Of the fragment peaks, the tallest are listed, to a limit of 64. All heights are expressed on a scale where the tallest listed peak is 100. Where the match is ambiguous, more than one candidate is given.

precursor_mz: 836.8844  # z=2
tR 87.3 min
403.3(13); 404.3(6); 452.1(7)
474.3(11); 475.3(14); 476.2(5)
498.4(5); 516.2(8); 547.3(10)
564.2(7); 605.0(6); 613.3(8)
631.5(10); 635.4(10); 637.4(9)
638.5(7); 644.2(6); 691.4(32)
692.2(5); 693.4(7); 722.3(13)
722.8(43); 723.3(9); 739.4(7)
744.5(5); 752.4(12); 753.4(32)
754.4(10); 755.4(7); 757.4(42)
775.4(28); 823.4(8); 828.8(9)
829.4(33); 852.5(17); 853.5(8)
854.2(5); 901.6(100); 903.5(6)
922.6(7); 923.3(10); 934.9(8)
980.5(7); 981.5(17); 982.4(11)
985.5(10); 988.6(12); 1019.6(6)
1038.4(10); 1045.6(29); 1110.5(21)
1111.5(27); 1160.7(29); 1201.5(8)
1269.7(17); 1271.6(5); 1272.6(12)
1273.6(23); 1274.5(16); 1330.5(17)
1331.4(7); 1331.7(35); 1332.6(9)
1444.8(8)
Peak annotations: {"y(3)": 403.3, "y(4)": 474.3, "b(5)": 564.2, "y(5)": 637.4, "b(6)": 693.4, "y(6)": 752.4, "b(8)-H2O": 903.5, "y(8)": 980.5, "y(10)": 1272.6}
Top hit: TEIGYEEVDYAIDR (prob. 90%)
Precursor mass error: -5.1 ppm; Bonds covered: 7 of 13; Protein's organism: Prymnesium parvum; Observed mass: 1671.754 Da; Order not fixed by the main ion series: T1-G4, E7-V8, I12-R14

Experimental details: The sample under study is from Prymnesium parvum. Recorded for this sample: strain: 12B1; material: lyophilized cell pellet; extract: tryptic peptides (urea/SDS lysate). Proteins were subjected to digestion with trypsin. Spectra were recorded on Orbitrap Fusion using CID fragmentation. Low-resolution MS/MS; allow 0.5 m/z on fragment masses.